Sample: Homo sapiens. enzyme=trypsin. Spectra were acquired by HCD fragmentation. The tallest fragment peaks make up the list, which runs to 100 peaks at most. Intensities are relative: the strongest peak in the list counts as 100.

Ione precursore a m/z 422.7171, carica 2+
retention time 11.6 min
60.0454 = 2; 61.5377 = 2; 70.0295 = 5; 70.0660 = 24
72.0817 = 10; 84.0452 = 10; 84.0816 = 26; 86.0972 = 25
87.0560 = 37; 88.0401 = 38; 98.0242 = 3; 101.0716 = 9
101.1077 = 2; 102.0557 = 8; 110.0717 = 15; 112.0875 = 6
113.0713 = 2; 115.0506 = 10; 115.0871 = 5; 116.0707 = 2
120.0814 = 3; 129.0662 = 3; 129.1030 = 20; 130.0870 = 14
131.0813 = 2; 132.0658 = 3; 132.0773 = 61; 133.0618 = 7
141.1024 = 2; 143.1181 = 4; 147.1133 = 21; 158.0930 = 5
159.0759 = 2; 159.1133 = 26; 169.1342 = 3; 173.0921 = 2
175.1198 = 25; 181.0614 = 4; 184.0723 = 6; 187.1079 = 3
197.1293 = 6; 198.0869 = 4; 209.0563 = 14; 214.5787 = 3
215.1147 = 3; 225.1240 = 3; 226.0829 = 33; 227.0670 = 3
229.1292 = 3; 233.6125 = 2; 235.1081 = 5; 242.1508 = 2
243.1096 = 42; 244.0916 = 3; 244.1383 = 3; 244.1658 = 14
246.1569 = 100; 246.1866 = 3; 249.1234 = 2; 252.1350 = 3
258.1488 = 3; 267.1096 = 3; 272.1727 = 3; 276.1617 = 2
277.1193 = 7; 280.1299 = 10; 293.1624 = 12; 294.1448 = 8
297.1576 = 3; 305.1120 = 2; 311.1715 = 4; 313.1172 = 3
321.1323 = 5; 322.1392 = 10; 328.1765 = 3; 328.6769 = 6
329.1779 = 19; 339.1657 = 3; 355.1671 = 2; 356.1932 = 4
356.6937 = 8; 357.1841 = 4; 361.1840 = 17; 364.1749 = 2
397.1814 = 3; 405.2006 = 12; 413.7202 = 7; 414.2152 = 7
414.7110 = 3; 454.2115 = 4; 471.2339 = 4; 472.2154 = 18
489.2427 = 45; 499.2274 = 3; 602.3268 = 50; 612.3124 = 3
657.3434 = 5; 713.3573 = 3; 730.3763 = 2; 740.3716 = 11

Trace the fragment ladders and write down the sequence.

In neutral form, the 2+ precursor at m/z 422.7171 has a mass of 843.420 Da.

Take water plus a proton (19.018) as the start and read the y series from the C-terminus:
y1 175.1198: +156.1020 = R
y2 246.1569: +71.0371 = A
y3 361.1840: +115.0271 = D
y4 489.2427: +128.0587 = Q
y5 602.3268: +113.0841 = L/I
Beyond the last y ion, up to the whole peptide (MH+): 242.10 = a gap that could be N + Q

b ladder, starting at 1.007 for a proton, read from the N-terminus:
b2 243.1096: +242.1023 = a gap that could be N + Q
b3 356.1932: +113.0836 = L/I

What the steps support is <gap 242.1023>LQDAR; they leave the rest open. Any L could be I.

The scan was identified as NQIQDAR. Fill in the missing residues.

NQ weighs 242.102, for the gap of 242.1023.
The peptide's calculated mass is 843.420 Da.

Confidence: high, 99%
Peak identities:
- 246.1569: y2
- 602.3268: y5
- 489.2427: y4
- 243.1096: b2
- 88.0401: imm(D)
- 87.0560: a1
- 226.0829: b2-NH3
- 86.0972: imm(L/I)
- 175.1198: y1
- 472.2154: y4-NH3
- 361.1840: y3
- 84.0452: imm(Q-NH3)
- 101.0716: imm(Q)
- 356.6937: y6-H2O++
- 112.0875: imm(R-NH3)
- 158.0930: y1-NH3
- 356.1932: b3
- 471.2339: y4-H2O
- 357.1841: y6-NH3++
- 215.1147: a2
- 244.0916: int QD
- 229.1292: y2-NH3
- 339.1657: b3-NH3
- 713.3573: y6-NH3
- 242.1508: int QI